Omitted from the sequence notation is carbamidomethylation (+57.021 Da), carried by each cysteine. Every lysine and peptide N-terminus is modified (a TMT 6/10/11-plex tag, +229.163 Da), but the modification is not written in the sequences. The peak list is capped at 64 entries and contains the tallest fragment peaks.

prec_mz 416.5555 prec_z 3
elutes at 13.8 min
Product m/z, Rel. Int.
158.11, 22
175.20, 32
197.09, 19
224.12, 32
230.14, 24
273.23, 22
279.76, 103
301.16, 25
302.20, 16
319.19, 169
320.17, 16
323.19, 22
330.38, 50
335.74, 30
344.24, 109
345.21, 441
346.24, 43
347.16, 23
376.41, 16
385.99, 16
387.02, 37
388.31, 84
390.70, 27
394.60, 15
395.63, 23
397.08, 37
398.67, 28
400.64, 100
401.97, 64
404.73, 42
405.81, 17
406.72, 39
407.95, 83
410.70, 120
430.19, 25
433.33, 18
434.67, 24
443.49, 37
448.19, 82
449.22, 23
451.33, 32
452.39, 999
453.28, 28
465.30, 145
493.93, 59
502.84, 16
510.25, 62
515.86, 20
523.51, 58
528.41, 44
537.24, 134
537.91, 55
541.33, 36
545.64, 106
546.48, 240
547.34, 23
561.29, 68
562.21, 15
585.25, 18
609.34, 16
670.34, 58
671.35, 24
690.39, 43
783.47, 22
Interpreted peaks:
175.20: y1 +R
319.19: y3 +GS
448.19: y4 +E
561.29: y5 +L
690.39: y6 +E
452.39: y8^2+ +GR
345.21: b1 +D
279.76: b3^2+ +GR
344.24: b4^2+ +E
400.64: b5^2+ +L
465.30: b6^2+ +E
493.93: b7^2+ +G
537.24: b8^2+ +S
158.11: y1-NH3
301.16: y3-H2O
541.33: b3-NH3
670.34: b4-NH3
783.47: b5-NH3
410.70: prec-H2O^3+
449.22: y4 13C
562.21: y5 13C
671.35: b4-NH3 13C
Ranking: {"DGRELEGSR": 0.99}
PTMs: only the fixed ones
Mass error: -1.8 ppm
Bonds covered: 7 of 8
Observed mass: 1246.645 Da
Residues the ladder does not order: G2-R3

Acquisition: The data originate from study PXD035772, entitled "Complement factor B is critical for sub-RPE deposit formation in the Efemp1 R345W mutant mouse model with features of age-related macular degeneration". Origin (species): Mus musculus. The digesting enzyme was trypsin. Instrument and fragmentation method: Orbitrap Fusion Lumos, CID. The fragment scans are low resolution (about ±0.5 m/z).